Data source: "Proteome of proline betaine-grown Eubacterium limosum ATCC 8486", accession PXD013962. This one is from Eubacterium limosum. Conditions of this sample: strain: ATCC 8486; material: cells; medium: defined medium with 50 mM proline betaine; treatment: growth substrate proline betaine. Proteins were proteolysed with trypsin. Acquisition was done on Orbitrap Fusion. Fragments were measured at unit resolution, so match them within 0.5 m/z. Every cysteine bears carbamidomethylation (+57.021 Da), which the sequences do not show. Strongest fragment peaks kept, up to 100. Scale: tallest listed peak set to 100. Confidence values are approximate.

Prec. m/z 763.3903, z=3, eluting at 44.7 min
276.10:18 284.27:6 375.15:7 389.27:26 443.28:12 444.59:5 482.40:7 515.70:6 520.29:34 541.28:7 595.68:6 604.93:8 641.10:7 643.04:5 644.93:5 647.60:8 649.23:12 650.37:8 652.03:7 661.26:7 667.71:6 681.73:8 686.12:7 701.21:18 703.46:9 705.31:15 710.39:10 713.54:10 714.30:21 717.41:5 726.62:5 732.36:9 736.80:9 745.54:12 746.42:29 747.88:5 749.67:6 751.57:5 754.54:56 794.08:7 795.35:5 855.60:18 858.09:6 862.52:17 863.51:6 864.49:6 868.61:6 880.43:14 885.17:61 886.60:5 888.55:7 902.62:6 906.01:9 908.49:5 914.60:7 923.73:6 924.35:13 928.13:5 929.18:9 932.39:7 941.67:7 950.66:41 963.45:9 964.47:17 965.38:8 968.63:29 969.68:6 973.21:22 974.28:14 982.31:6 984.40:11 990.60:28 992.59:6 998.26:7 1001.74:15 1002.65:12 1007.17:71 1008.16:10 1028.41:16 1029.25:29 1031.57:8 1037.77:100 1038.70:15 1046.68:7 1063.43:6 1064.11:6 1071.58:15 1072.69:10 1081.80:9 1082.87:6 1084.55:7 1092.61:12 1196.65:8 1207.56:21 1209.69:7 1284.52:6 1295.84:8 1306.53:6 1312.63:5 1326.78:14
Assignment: TIEVSPVEILDETVNEMIEK (0.99)
Mods: none; Calculated monoisotopic mass: 2287.1505 Da; Share of listed intensity explained: 53%; Bond coverage: 16 of 19; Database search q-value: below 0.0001; Neutral mass: 2287.149 Da
Peak labels: 276.10 y2, 389.27 y3, 443.28 b4, 520.29 y4, 649.23 y5, 714.30 b13++, 717.41 y12++, 726.62 b7, 746.42 y6-NH3, 754.54 b14-H2O++, 855.60 b8, 862.52 y7, 863.51 y7 13C, 880.43 y15++, 885.17 b16++, 923.73 y16++, 950.66 b17++, 963.45 y8, 968.63 b9, 969.68 b9 13C, 973.21 y17++, 1007.17 b18++, 1037.77 y18++, 1071.58 b19++, 1081.80 b10, 1082.87 b10 13C, 1092.61 y9, 1196.65 b11, 1207.56 y10